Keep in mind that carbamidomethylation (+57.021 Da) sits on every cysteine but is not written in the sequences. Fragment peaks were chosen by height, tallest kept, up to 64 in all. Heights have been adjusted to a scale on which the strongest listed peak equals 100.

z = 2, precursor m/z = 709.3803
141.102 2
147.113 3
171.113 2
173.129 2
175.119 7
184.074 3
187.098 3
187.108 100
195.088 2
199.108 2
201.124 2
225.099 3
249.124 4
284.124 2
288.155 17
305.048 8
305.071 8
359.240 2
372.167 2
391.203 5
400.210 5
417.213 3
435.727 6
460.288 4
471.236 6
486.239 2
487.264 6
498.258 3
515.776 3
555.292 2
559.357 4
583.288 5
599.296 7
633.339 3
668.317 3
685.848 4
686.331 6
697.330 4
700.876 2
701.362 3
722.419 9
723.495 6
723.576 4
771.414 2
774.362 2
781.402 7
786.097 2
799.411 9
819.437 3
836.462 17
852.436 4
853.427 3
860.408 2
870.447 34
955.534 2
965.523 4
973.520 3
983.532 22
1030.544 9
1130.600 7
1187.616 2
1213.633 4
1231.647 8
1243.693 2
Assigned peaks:
  187.108 y2
  288.155 y3
  225.099 b2
  372.167 b3
  471.236 b4
  599.296 b5
  686.331 b6
  799.411 b7
  400.210 b7++
  870.447 b8
  435.727 b8++
  983.532 b9
  1130.600 b10
  1231.647 b11
  417.213 y4-H2O
  668.317 b6-H2O
  781.402 b7-H2O
  391.203 b7-H2O++
  852.436 b8-H2O
  853.427 b8-NH3
  965.523 b9-H2O
  1213.633 b11-H2O
  771.414 a7
  955.534 a9
  171.113 TP-CO internal
  173.129 SL-CO internal
  199.108 TP internal
  201.124 SL internal
  249.124 FT internal
Possible peptides:
* HSFVQSLALFTPA (prob. 0.99)
Share of listed intensity explained: 66%; Cleavages seen: 10 of 12; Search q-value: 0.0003; Taxon: Mus musculus; Observed mass: 1416.746 Da; Peptide ends: one end was not made by the enzyme; Order not fixed by the main ion series: H1-S2, P12-A13

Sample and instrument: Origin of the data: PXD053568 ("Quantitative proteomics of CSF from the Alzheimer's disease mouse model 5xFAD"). Taxon: Mus musculus. Recorded for this sample: material: cerebrospinal fluid. Protease for the digest: trypsin. MS2 spectra: HCD, acquired on Q Exactive HF.